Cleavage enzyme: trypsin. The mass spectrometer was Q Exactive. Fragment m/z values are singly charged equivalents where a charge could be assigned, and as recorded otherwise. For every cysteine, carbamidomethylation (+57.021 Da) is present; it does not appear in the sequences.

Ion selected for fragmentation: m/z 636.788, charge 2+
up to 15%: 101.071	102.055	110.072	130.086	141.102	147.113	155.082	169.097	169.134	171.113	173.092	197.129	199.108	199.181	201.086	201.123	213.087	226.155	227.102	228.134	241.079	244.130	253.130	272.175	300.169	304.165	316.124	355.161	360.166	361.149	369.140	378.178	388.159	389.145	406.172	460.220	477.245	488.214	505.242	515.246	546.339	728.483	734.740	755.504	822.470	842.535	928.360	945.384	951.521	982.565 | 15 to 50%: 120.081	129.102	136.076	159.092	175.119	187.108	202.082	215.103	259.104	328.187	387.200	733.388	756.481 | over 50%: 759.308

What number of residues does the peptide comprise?
Residues: 10.

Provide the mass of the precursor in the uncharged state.
1271.561 Da, the result of (m/z minus 1.00728) times 2.

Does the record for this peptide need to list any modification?
No modification to report.

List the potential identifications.
DVLWPCDPDR (0.99)

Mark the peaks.
- immonium W, 159.092
- y1, 175.119
- a2, 187.108
- b2, 215.103
- b3, 328.187
- y3, 387.200
- y6, 759.308
- y7-NH3, 928.360
- y7, 945.384

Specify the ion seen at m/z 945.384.
m/z 945.384, ion y7, the last 7 residues (WPCDPDR), charge 1+.

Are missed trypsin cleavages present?
It has none.

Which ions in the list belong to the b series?
b2 and b3.